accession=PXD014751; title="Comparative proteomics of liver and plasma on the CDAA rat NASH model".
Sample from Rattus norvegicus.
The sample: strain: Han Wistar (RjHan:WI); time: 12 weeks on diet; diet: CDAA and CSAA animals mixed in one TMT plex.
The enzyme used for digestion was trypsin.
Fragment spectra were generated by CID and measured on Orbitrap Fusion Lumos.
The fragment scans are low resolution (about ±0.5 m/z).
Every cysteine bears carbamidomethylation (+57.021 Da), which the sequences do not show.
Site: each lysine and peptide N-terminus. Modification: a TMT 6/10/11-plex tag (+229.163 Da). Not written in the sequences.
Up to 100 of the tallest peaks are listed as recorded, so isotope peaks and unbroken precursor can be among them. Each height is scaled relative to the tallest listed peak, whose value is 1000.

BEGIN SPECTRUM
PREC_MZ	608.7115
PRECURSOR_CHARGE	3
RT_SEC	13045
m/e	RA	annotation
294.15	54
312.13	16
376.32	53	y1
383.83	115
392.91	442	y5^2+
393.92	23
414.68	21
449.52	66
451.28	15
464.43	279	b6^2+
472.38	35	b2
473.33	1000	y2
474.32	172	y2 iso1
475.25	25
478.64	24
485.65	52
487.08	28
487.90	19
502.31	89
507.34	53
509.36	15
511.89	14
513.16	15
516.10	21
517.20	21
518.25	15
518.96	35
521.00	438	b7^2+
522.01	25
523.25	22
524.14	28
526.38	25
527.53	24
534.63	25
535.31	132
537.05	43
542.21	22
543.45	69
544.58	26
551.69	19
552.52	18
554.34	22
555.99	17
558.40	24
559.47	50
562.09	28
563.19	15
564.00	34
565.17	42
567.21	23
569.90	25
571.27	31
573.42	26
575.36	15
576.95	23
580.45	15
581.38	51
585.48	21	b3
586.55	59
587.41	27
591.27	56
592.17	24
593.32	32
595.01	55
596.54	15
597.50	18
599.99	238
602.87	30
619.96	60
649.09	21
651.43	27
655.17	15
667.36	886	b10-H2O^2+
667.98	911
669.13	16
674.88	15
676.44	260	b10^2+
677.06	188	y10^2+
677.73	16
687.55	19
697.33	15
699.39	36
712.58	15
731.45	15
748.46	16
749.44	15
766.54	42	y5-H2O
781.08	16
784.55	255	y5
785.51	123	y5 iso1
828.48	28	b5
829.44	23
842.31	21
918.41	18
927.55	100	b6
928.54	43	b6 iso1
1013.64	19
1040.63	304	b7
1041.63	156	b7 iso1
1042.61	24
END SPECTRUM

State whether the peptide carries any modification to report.
No, there is none to report.

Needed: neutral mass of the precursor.
Mass (neutral) 1823.113 Da, computed as (m/z − 1.00728) × 3.

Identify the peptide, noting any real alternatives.
EILQDVLPTLPK (confident)

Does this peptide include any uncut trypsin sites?
No missed sites.

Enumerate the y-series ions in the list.
y1, y2, y5 and y10.

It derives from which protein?
SEC14-like lipid binding 4 (Sec14l4, D3ZUU8), residues 21 to 32.